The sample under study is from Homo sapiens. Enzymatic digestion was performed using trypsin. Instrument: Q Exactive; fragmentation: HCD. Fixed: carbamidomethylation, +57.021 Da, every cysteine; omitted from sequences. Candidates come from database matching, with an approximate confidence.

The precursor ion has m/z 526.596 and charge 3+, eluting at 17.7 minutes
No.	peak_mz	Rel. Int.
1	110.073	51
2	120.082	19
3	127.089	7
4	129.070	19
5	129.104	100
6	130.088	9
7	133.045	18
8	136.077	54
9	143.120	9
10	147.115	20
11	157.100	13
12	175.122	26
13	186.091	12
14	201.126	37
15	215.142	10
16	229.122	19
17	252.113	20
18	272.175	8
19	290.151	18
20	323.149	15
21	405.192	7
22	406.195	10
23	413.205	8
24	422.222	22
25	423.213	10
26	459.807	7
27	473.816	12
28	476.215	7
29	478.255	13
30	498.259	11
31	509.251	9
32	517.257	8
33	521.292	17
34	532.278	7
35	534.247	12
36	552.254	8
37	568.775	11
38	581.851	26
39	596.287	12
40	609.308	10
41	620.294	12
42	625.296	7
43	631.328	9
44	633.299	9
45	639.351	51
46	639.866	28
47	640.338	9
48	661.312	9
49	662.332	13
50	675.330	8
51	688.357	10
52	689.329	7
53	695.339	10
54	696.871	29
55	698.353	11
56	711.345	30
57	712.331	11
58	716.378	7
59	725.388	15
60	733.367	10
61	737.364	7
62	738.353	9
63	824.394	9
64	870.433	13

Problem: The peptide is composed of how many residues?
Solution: Number of residues: 14.

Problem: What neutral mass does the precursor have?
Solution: (m/z − 1.00728) × 3 = 1576.766 Da.

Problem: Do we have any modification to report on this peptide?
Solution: No modifications to list.

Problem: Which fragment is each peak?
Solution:
- imm H, 110.073
- a2, 129.104
- imm C(cam), 133.045
- b2, 157.100
- y1, 175.122
- y4-18^2, 252.113
- b6^2, 290.151
- y3, 406.195
- b8^2, 423.213
- internal-HEHL, 517.257
- y9^2, 568.775
- y5, 620.294
- y10^2, 633.299
- y12^2, 711.345
- y6, 733.367
- y7, 870.433

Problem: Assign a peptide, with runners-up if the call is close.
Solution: GVGVEHEHLVDCAR - 0.99